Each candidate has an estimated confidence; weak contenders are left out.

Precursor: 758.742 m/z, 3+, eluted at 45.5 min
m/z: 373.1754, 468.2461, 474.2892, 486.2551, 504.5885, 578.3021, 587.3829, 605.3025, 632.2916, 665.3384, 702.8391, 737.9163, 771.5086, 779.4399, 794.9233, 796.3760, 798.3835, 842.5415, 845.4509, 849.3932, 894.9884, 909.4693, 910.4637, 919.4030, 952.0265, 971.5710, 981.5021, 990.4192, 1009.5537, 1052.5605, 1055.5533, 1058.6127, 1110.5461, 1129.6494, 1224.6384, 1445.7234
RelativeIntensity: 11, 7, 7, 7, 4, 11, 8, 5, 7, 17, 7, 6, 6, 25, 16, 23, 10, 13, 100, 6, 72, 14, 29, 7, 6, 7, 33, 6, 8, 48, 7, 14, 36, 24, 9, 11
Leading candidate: GLSDLVTDTDKASEAAILEVVK, high
Modifications: none
Elemental formula: C98H168N24O37
Monoisotopic mass: 2273.2002 Da
Bond coverage: 12 of 21
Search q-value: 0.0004
Peak identities:
| m/z | ion |
|---|---|
| 373.18 | b4 |
| 468.25 | b5-18 |
| 474.29 | y4 |
| 486.26 | b5 |
| 587.38 | y5 |
| 771.51 | y7 |
| 794.92 | y15^2+ |
| 842.54 | y8 |
| 845.45 | y16^2+ |
| 894.99 | y17^2+ |
| 971.57 | y9 |
| 1052.56 | y20^2+ |
| 1055.55 | b21-18^2+ |
| 1058.61 | y10 |
| 1129.65 | y11 |
Probably mixed in: SGFIEALMSFQQR [z=2] - y4 578.30, y5 665.34, y6 796.38, y7 909.47

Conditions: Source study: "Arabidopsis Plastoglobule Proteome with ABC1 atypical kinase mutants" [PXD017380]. Species of origin: Arabidopsis thaliana. Sample details: strain: Col-0; time: 2.5 weeks growth; medium: soil, 16 hour photoperiod. Proteins were cut into peptides with trypsin. Instrument for these spectra: Q Exactive.